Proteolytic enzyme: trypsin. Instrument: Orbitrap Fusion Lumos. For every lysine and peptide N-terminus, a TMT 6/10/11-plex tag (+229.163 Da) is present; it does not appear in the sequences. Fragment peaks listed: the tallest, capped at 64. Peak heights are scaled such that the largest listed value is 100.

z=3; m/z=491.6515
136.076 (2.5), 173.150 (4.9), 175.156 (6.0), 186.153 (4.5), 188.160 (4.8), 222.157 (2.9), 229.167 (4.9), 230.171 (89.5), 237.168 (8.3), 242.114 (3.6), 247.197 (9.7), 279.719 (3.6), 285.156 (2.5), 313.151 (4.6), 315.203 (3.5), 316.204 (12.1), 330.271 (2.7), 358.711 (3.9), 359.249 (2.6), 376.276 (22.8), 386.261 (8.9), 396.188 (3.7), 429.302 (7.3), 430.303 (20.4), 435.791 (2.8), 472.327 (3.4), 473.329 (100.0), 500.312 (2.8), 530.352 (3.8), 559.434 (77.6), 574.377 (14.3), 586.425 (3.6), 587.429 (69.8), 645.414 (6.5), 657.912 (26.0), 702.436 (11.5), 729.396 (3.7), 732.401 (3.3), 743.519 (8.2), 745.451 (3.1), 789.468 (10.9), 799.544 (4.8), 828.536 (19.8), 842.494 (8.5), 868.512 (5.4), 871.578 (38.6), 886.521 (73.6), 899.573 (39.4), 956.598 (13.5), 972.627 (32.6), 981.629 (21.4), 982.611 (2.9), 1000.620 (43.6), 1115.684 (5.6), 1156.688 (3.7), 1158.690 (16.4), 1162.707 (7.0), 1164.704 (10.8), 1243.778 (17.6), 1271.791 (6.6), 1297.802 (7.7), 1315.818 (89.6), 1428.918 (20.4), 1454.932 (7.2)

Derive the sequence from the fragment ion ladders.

The precursor m/z of 491.6515 at charge 3+ translates to a neutral mass of 1471.933 Da.

y series | from C-terminus | start H2O + H+ (19.018):
y1 376.276: +357.258 = K(+229.16)
y2 473.329: +97.053 = P
y3 574.377: +101.048 = T
y4 645.414: +71.037 = A
y5 702.436: +57.022 = G
y6 789.468: +87.032 = S
y7 886.521: +97.053 = P
Whole peptide (MH+) minus the last y ion: 586.42 = K(+229.16) with the terminal +229.16

Here is the b series, read from the N-terminus and starting from a proton (1.007):
b1 587.429: +586.422 = K(+229.16) with the terminal +229.16
b(n) 828.536: +241.107 = a gap that this step does not resolve
b(n) 899.573: +71.037 = A
b(n) 1000.620: +101.047 = T
From the last b ion up to MH+ less water: 454.31 = a gap (could be K(+229.16) + P, in either order)

So the match is KPSGATPK, and its mass works out to 1471.933 Da.

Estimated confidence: high
Marked peaks:
| m/z | ion |
|---|---|
| 230.171 | cleaved tag |
| 237.168 | y2++ |
| 242.114 | int(PSG) |
| 313.151 | int(PSGA) |
| 359.249 | y1-NH3+ |
| 376.276 | y1+ |
| 386.261 | b3++ |
| 473.329 | y2+ |
| 559.434 | a1+ |
| 574.377 | y3+ |
| 587.429 | b1+ |
| 645.414 | y4+ |
| 702.436 | y5+ |
| 743.519 | a3+ |
| 789.468 | y6+ |
| 828.536 | b4+ |
| 868.512 | y7-H2O+ |
| 871.578 | a5+ |
| 886.521 | y7+ |
| 899.573 | b5+ |
| 972.627 | a6+ |
| 982.611 | b6-H2O+ |
| 1000.620 | b6+ |